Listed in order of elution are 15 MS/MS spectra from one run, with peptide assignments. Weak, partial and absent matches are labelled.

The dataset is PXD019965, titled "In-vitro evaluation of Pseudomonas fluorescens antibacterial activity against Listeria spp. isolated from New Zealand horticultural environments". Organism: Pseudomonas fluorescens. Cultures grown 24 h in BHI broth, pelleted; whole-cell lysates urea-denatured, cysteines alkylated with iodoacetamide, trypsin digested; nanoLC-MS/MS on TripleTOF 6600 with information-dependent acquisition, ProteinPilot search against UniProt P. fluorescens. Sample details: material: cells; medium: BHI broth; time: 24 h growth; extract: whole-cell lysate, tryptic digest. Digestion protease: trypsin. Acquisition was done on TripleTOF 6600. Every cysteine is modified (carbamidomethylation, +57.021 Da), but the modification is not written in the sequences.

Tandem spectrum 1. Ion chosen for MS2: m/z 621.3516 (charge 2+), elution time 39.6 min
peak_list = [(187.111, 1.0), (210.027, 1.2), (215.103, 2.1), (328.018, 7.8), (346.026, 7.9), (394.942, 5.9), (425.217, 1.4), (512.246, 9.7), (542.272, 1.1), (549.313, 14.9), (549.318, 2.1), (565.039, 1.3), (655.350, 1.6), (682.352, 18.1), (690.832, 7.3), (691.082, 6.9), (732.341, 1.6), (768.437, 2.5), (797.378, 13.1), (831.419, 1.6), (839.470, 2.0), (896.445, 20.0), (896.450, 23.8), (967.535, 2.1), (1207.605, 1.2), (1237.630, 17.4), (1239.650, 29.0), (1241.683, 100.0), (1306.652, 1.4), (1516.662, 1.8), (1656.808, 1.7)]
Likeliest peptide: RADAGAILAQQK
Est. probability: 0.90
Intensity explained: 3% | Bond coverage: 5 of 11 | Species: Pseudomonas fluorescens | Neutral mass: 1240.689 Da
Assigned peaks: b6 542.272, b7 655.350, b8 768.437, b9 839.470, b10 967.535

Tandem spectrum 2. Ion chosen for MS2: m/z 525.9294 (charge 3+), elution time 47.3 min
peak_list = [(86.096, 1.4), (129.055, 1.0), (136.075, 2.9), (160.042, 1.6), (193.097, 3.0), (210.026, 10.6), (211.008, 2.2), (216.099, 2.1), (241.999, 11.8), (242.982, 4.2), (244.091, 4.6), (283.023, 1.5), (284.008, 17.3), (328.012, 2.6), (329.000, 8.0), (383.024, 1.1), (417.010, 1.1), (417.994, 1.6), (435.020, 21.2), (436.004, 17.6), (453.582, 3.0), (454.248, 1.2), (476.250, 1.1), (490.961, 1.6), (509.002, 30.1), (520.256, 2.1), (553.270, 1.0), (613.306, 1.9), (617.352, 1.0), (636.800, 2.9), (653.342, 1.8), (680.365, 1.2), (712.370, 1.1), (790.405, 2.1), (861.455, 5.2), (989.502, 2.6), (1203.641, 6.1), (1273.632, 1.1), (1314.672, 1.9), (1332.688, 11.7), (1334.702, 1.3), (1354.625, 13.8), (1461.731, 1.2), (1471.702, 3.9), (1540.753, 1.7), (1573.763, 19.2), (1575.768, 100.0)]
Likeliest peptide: NEETLQAHTYLEK
Est. probability: 0.90
Intensity explained: 43% | Bond coverage: 7 of 12 | Species: Pseudomonas fluorescens | Neutral mass: 1574.766 Da
Assigned peaks: y5 653.342, y6 790.405, y7 861.455, y8 989.502, y10 1203.641, y11 1332.688, y12 1461.731, b2 244.091, y11-H2O 1314.672, a2 216.099, parent-NH3+++ 520.256, parent 1575.768, Imm-L/I 86.096, Imm-Y 136.075

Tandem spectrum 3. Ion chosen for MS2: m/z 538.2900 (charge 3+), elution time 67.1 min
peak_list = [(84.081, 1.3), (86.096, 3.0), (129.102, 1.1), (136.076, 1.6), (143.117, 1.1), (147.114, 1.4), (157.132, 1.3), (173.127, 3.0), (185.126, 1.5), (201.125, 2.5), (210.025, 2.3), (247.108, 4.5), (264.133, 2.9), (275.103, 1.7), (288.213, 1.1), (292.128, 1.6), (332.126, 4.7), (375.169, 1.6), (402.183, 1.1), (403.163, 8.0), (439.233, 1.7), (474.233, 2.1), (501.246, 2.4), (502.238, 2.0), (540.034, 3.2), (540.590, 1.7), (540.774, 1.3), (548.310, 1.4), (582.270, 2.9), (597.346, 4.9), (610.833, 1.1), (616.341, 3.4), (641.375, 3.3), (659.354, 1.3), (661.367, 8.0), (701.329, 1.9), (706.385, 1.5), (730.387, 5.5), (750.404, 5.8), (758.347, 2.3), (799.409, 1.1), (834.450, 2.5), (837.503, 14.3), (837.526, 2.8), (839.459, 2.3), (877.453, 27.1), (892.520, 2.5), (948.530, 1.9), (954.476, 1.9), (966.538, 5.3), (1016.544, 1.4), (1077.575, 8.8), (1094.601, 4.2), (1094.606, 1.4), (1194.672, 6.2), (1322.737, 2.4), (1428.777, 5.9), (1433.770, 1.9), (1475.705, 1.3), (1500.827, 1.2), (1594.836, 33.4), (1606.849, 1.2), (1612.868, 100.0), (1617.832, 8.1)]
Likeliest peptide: QYGAVQEPVHILMK
Est. probability: 0.99
Intensity explained: 26% | Bond coverage: 7 of 13 | Species: Pseudomonas fluorescens | Neutral mass: 1611.848 Da
Assigned peaks: y1 147.114, y5 641.375, y7 837.503, y8 966.538, y9 1094.601, y10++ 597.346, y12++ 661.367, b2 292.128, y1-H2O 129.102, y8-H2O 948.530, y9-NH3 1077.575, b2-NH3 275.103, b3-NH3 332.126, b4-H2O 402.183, b4-NH3 403.163, b5-H2O 501.246, b5-NH3 502.238, b7-H2O 758.347, b9-H2O 954.476, b12-H2O++ 659.354, a2 264.133, Imm-K-NH3 84.081, Imm-L/I 86.096, Imm-Y 136.076

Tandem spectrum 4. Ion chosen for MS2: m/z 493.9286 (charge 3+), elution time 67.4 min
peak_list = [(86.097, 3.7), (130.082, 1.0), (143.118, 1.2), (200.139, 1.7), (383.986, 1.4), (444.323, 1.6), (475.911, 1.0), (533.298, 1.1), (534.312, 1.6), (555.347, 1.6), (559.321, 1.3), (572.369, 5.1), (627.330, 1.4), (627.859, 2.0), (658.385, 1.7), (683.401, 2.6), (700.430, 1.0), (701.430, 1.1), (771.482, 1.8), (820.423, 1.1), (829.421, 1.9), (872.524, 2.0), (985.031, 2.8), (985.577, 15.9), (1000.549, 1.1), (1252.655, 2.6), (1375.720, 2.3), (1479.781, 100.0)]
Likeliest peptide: NLDHNWQQALLK
Est. probability: 0.90
Intensity explained: 13% | Bond coverage: 5 of 11 | Neutral mass: 1478.764 Da
Assigned peaks: y4 444.323, y5 572.369, y6 700.430, y8 1000.549, y10 1252.655, y5-NH3 555.347, y6-NH3 683.401, a2 200.139, Imm-L/I 86.097

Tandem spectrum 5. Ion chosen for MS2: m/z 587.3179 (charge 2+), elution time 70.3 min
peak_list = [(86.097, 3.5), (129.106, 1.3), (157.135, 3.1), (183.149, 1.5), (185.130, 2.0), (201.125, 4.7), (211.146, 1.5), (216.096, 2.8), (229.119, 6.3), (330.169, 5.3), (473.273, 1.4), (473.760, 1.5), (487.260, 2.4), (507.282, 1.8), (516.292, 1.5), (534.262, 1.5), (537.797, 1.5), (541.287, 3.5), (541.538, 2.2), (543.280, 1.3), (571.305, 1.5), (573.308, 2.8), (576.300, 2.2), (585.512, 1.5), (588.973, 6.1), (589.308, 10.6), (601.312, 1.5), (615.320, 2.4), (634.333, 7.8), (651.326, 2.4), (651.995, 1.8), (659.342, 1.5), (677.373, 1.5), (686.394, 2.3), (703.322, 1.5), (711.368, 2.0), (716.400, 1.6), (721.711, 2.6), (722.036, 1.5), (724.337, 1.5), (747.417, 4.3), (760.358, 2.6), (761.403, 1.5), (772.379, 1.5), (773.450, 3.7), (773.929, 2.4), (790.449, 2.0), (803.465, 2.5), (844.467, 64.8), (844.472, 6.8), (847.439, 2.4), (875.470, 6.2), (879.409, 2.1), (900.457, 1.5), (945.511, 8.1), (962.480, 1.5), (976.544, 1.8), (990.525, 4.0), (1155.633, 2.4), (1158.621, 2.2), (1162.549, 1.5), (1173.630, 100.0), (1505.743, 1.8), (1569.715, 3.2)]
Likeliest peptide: DITPLFQSPR
Est. probability: 0.99
Intensity explained: 62% | Bond coverage: 5 of 9 | Species: Pseudomonas fluorescens | Neutral mass: 1172.621 Da
Assigned peaks: y4 487.260, y5 634.333, y6 747.417, y7 844.467, y8 945.511, b2 229.119, b3 330.169, a2 201.125, parent 1173.630, PLFQS internal 573.308, Imm-L/I 86.097

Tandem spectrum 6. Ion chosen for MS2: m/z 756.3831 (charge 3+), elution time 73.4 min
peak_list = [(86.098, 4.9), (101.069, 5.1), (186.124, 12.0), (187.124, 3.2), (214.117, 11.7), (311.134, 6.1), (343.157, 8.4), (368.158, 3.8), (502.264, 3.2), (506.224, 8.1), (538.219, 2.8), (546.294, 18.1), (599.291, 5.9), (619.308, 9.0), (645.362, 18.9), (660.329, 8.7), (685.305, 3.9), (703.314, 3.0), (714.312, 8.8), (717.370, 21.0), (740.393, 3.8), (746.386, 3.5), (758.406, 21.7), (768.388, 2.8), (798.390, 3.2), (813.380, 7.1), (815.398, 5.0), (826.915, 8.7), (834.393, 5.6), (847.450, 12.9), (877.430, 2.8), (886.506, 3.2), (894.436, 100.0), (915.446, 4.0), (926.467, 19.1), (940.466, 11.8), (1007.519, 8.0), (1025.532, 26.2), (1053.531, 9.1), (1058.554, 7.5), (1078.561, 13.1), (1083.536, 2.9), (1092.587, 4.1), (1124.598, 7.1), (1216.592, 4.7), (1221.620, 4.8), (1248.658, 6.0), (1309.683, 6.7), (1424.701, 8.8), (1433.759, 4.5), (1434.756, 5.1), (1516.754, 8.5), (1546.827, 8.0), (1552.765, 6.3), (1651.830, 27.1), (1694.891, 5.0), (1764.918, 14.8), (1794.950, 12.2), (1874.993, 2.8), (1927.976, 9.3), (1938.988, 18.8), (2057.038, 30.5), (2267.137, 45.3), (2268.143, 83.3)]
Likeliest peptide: EAQGSTFLGQGIAIPHGTPETR
Est. probability: 0.99
Intensity explained: 52% | Bond coverage: 11 of 21 | Neutral mass: 2266.127 Da
Assigned peaks: y4 502.264, y6 660.329, y8 894.436, y9 1007.519, y10 1078.561, y12 1248.658, y14 1433.759, y14++ 717.370, y15 1546.827, y16++ 847.450, y17 1794.950, y19 1938.988, b8 834.393, y20-NH3++ 1025.532, b3-H2O 311.134, b4-H2O 368.158, parent 2267.137, Imm-L/I 86.098, Imm-Q 101.069, y14 13C 1434.756, parent 13C 2268.143

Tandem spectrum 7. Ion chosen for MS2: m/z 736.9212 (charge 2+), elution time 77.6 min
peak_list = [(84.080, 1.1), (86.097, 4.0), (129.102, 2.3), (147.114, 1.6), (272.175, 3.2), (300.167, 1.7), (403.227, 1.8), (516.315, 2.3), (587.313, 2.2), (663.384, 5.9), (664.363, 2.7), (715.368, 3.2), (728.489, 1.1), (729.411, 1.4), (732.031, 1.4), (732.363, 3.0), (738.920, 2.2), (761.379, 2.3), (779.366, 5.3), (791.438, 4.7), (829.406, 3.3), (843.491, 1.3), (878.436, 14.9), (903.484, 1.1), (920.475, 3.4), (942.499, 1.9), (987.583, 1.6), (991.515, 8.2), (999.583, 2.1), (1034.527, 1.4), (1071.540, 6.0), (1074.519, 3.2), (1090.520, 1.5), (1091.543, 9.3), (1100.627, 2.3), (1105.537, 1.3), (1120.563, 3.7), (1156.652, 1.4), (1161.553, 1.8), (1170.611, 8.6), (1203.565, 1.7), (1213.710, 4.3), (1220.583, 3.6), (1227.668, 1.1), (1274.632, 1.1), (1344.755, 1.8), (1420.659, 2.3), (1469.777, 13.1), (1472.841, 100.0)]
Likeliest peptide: KMLTGVNILADAVK
Est. probability: 0.90
Intensity explained: 48% | Bond coverage: 8 of 13 | Neutral mass: 1471.828 Da
Assigned peaks: y1 147.114, y8 843.491, y10 999.583, y11 1100.627, y12 1213.710, y13 1344.755, b11 1156.652, b12 1227.668, y1-H2O 129.102, y13-NH3++ 664.363, parent 1472.841, Imm-K-NH3 84.080, Imm-L/I 86.097

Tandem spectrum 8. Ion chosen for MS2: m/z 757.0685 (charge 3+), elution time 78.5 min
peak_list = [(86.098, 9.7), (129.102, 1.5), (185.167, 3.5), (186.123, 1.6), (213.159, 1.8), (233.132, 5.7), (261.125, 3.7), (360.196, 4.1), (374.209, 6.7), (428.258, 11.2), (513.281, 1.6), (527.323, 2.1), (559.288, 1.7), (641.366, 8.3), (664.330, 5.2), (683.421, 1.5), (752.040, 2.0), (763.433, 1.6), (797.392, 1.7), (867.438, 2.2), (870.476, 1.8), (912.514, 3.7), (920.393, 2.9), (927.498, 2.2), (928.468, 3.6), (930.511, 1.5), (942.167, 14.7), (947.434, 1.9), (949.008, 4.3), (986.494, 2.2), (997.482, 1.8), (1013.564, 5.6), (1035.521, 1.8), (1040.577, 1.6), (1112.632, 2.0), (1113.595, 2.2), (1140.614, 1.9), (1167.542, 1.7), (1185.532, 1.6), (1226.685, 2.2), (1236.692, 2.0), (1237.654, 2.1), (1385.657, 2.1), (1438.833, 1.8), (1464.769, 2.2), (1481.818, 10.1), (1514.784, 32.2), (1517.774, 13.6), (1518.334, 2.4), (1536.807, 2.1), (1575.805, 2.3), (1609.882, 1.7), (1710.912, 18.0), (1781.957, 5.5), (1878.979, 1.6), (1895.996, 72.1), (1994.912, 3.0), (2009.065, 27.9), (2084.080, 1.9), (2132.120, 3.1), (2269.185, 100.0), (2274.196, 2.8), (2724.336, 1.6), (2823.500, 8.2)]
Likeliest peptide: M[Oxidation]LINATQPEELRVALVDGQR
Est. probability: 0.90
Intensity explained: 60% | Bond coverage: 7 of 19 | Neutral mass: 2268.184 Da
Assigned peaks: y3 360.196, y13 1481.818, y14 1609.882, y15 1710.912, y16 1781.957, y17 1895.996, y18 2009.065, b2 261.125, b3 374.209, b5 559.288, y13-NH3 1464.769, y17-NH3 1878.979, b8-H2O 867.438, b9-NH3 997.482, a2 233.132, parent 2269.185, Imm-L/I 86.098

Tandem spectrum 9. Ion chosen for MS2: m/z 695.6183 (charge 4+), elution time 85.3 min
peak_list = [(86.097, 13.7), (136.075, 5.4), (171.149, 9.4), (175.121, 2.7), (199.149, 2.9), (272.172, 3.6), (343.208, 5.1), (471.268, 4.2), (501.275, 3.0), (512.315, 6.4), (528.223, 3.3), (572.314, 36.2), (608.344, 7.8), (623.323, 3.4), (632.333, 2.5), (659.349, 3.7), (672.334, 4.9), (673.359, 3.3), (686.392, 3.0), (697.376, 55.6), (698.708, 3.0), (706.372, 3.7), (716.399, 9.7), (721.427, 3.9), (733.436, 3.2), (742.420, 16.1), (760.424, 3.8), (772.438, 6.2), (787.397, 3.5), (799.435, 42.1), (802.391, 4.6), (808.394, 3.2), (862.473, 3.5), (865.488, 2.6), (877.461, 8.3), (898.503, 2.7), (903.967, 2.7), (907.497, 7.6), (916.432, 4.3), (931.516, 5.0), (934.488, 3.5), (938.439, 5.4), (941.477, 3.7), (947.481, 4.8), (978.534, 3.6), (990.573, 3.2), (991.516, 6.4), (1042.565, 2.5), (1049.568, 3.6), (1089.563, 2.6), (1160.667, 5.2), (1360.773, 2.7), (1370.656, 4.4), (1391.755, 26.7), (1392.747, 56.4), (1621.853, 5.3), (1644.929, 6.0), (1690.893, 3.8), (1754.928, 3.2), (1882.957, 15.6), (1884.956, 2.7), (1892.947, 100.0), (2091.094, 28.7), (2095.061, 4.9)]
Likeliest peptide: KAAQLPPPFDRELSAMEVGGITQPAR
Est. probability: 0.90
Intensity explained: 23% | Bond coverage: 10 of 25 | Neutral mass: 2778.444 Da
Assigned peaks: y1 175.121, y3 343.208, y4 471.268, y5 572.314, y7 742.420, y8 799.435, y9 898.503, b5 512.315, b15 1621.853, b17++ 941.477, b20 2095.061, y14-H2O++ 706.372, Imm-L/I 86.097

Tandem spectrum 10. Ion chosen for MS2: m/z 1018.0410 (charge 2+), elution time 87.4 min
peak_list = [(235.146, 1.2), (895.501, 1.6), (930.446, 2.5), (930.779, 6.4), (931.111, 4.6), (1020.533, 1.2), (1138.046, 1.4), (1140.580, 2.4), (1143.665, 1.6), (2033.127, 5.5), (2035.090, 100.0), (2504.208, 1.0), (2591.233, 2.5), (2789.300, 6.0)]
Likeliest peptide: RSVQAMLPAADVFPYTIR
Est. probability: 0.60
Neutral mass: 2034.067 Da
Assigned peaks: y7 895.501, b11 1140.580, parent 2035.090

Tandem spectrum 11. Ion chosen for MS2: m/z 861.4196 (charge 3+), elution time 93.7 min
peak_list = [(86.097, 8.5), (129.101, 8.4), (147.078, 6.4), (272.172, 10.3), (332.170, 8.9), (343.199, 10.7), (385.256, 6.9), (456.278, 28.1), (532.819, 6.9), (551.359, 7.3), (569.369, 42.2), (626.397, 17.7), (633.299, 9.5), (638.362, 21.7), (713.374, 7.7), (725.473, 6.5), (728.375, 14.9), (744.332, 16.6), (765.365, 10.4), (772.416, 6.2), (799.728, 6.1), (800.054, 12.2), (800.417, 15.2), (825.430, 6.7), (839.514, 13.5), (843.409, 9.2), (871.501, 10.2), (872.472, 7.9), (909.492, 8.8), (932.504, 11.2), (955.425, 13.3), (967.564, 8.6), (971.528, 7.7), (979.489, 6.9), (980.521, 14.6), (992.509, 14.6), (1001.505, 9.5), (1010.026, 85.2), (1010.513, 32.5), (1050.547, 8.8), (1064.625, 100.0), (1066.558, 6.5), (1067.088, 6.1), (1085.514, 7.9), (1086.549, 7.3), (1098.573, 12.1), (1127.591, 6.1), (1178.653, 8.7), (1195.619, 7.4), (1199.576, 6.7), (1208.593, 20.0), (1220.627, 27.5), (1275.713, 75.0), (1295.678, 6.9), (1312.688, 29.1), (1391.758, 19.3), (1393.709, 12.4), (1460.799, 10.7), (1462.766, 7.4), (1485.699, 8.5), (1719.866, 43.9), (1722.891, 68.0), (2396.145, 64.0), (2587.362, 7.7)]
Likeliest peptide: SVPELDNQTLSSLMSHDWPGNVR
Est. probability: 0.60
Neutral mass: 2581.237 Da
Assigned peaks: y6 728.375, y7 843.409, y13 1485.699, y19++ 1085.514, y21 2396.145, Imm-L/I 86.097

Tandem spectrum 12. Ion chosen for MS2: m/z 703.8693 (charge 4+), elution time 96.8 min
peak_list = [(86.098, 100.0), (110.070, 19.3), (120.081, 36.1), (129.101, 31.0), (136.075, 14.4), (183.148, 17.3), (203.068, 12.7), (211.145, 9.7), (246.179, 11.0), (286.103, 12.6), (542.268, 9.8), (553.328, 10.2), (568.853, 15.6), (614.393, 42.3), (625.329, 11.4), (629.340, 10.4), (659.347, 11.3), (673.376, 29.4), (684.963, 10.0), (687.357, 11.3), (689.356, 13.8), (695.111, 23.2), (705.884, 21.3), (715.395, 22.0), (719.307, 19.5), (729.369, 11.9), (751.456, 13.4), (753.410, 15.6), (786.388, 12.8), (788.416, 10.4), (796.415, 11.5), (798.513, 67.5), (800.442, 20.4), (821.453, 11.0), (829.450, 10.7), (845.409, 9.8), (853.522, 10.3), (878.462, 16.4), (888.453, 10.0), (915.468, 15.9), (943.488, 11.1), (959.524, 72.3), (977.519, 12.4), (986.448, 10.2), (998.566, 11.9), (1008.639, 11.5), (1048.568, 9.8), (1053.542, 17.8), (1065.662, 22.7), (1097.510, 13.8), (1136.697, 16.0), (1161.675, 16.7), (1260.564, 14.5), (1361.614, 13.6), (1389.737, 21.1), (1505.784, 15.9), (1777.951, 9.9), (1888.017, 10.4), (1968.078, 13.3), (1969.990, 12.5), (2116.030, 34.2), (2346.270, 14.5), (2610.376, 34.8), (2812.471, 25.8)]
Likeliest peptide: DSTYIQHPPFFDDIAGPLPVIKDVK
Est. probability: 0.90
Intensity explained: 38% | Bond coverage: 8 of 24 | Neutral mass: 2811.448 Da
Assigned peaks: y2 246.179, y7 798.513, y9 1008.639, y10 1065.662, y11 1136.697, y11++ 568.853, y18 1968.078, y21 2346.270, y23 2610.376, b2 203.068, y1-H2O 129.101, b3-H2O 286.103, b20-NH3++ 1097.510, YIQH internal 542.268, PVIKD internal 553.328, Imm-L/I 86.098, Imm-H 110.070, Imm-F 120.081, Imm-Y 136.075

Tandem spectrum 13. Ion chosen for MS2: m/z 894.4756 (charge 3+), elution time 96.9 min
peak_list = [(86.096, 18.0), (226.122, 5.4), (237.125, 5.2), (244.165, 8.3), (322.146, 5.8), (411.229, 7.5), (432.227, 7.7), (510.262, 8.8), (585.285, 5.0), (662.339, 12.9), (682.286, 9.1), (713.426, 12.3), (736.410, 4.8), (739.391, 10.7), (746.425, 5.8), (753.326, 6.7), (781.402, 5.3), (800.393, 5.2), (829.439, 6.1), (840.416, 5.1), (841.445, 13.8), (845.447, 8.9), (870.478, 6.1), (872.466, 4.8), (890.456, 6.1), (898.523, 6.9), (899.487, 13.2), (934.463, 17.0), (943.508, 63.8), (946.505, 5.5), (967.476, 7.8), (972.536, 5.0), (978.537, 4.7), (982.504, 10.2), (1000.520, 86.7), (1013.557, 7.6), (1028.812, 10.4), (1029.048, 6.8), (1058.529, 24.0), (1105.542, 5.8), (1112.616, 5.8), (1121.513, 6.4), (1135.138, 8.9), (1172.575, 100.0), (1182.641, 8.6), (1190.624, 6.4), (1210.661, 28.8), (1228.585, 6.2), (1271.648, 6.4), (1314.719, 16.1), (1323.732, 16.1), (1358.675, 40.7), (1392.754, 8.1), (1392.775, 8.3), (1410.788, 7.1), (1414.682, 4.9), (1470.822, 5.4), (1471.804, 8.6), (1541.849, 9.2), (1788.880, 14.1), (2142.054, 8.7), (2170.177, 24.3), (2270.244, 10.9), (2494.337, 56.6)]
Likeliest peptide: MAIVDRNVTPLLSVNDPALMVGMPK
Est. probability: 0.99
Intensity explained: 54% | Bond coverage: 12 of 24 | Neutral mass: 2680.405 Da
Assigned peaks: y2 244.165, y4 432.227, y6 662.339, y9 943.508, y10 1058.529, y11 1172.575, y12 1271.648, y13 1358.675, y16++ 841.445, b7 800.393, b8 899.487, b9 1000.520, b11 1210.661, b12 1323.732, b13 1410.788, y8-NH3 829.439, b9-H2O 982.504, b13-H2O 1392.775, b14-H2O++ 746.425, Imm-L/I 86.096

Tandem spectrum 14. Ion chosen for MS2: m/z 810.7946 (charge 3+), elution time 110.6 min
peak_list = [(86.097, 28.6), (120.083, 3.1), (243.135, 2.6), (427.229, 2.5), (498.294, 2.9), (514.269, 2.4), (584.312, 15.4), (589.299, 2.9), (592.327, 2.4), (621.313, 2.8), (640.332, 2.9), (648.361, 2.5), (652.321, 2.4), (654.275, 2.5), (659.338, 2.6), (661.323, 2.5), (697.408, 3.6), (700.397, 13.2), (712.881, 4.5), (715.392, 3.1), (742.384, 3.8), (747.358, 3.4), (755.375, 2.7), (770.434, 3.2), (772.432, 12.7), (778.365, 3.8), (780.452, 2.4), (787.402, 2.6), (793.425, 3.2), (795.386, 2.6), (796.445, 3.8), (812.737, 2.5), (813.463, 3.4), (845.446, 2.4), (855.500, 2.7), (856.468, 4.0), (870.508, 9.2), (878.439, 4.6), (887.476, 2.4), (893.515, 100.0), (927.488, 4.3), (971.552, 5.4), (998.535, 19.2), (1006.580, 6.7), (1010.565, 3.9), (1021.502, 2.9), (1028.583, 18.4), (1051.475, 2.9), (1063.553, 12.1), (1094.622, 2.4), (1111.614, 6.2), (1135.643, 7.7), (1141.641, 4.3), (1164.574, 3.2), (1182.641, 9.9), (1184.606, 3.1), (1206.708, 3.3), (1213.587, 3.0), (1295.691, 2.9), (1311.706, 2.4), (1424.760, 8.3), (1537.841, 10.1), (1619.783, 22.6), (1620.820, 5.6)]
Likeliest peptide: ASRIEDIAAAIAIELPVLPPSGAR
Est. probability: 0.90
Intensity explained: 51% | Bond coverage: 10 of 23 | Species: Pseudomonas fluorescens | Neutral mass: 2429.362 Da
Assigned peaks: y6 584.312, y7 697.408, y9 893.515, y10 1006.580, y11 1135.643, b8 856.468, b9 927.488, b10 998.535, b11 1111.614, b12 1182.641, b13++ 648.361, b14 1424.760, b14++ 712.881, b15 1537.841, Imm-L/I 86.097

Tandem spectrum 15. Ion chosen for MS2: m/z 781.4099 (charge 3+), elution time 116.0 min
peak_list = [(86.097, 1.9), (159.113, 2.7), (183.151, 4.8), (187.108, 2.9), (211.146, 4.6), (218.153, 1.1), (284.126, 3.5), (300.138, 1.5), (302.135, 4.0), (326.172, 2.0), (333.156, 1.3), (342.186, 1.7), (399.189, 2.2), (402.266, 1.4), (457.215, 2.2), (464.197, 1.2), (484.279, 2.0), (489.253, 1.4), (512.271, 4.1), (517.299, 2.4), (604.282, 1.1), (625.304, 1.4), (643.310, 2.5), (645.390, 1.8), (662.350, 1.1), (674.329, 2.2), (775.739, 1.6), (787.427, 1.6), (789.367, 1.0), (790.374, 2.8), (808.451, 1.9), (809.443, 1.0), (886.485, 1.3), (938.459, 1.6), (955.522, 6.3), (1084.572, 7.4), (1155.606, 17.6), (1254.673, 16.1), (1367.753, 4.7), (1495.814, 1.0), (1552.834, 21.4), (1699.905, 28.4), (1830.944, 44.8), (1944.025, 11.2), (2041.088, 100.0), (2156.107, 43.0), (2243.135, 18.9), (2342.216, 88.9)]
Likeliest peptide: VSDPIMFGQIVAEFYKDALAK
Est. probability: 0.99
Intensity explained: 98% | Bond coverage: 18 of 20 | Neutral mass: 2341.208 Da
Assigned peaks: y2 218.153, y4 402.266, y5 517.299, y6 645.390, y7 808.451, y8 955.522, y9 1084.572, y10 1155.606, y11 1254.673, y12 1367.753, y13 1495.814, y14 1552.834, y15 1699.905, y16 1830.944, y17 1944.025, y18 2041.088, y19 2156.107, y20 2243.135, b2 187.108, b3 302.135, b4 399.189, b5 512.271, b6 643.310, b7 790.374, b3-H2O 284.126, b6-H2O 625.304, a2 159.113, a5 484.279, parent-NH3+++ 775.739, parent 2342.216, PI-CO internal 183.151, PI internal 211.146, DPI internal 326.172, FGQ internal 333.156, PIM internal 342.186, DPIM internal 457.215, MFGQ internal 464.197, PIMF internal 489.253, PIMFGQ internal 674.329, Imm-L/I 86.097